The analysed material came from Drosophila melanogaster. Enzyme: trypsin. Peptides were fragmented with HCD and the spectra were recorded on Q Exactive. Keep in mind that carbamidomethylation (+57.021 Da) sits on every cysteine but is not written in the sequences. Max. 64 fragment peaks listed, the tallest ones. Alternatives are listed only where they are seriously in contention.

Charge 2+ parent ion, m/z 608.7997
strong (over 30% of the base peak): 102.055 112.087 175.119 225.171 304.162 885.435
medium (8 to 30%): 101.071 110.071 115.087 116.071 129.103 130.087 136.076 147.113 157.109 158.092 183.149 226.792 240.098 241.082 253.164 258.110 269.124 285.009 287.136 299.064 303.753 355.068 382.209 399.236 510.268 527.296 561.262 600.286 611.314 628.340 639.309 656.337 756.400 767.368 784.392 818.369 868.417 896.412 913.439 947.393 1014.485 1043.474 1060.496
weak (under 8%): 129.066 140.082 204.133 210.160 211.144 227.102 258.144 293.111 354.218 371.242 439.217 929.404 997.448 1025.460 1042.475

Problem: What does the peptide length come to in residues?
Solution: The peptide is 9 residues long.

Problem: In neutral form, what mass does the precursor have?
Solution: 1215.585 Da, the result of (m/z minus 1.00728) times 2.

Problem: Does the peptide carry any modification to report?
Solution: No modification to report.

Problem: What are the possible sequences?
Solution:
* RLEQEQEER (confidence 0.99)

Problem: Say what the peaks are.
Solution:
- 101.071: imm. Q
- 102.055: imm. E
- 112.087: imm. R-NH3
- 157.109: y1-H2O+
- 158.092: y1-NH3+
- 175.119: y1+
- 240.098: internal EQ-H2O
- 253.164: b2-NH3+
- 258.110: internal EQ
- 287.136: y2-NH3+
- 304.162: y2+
- 371.242: a3+
- 382.209: b3-NH3+
- 399.236: b3+
- 510.268: b4-NH3+
- 527.296: b4+
- 561.262: y4+
- 600.286: precursor-NH3++
- 628.340: a5+
- 639.309: b5-NH3+
- 656.337: b5+
- 756.400: a6+
- 767.368: b6-NH3+
- 784.392: b6+
- 818.369: y6+
- 896.412: b7-NH3+
- 913.439: b7+
- 929.404: y7-H2O+
- 947.393: y7+
- 1014.485: a8+
- 1025.460: b8-NH3+
- 1042.475: b8+
- 1043.474: y8-NH3+
- 1060.496: y8+

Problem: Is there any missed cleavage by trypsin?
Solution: 1 skipped, after R1.

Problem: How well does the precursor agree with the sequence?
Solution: The expected m/z is 608.7995, making the error +0.4 ppm.

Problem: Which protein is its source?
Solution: Eukaryotic translation initiation factor 3 subunit A (eIF3a, Q9VN25), residues 614 to 622.

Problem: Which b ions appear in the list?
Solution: b3, b4, b5, b6, b7 and b8.